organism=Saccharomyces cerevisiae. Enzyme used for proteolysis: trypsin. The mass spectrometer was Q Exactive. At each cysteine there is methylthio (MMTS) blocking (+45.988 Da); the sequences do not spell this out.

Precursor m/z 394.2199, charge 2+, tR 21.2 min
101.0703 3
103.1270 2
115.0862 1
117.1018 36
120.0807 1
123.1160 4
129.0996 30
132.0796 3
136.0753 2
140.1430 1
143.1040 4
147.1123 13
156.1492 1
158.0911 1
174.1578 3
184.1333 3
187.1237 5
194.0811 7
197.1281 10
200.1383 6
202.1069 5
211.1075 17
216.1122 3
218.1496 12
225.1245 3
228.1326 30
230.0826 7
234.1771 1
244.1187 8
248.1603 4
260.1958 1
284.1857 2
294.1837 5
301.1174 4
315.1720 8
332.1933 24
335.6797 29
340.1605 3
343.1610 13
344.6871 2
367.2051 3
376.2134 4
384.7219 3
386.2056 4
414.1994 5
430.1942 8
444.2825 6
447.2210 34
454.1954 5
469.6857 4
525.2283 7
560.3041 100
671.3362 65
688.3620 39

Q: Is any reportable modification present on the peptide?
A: Negative.

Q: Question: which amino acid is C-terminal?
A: It is lysine (K).

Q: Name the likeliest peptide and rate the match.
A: VQIDNAK
Assignment confidence: 0.99

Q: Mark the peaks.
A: 101.0703 immonium Q | 147.1123 y1 | 200.1383 a2 | 211.1075 b2-NH3 | 218.1496 y2 | 228.1326 b2 | 332.1933 y3 | 335.6797 y6-H2O^2 | 343.1610 internal IDN | 344.6871 y6^2 | 414.1994 internal IDNA | 430.1942 y4-NH3 | 447.2210 y4 | 560.3041 y5 | 671.3362 y6-NH3 | 688.3620 y6

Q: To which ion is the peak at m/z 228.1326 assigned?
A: Ion b2 is the peak at m/z 228.1326: the first 2 residues (VQ), charge 1+.

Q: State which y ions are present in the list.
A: y1, y2, y3, y4, y5 and y6.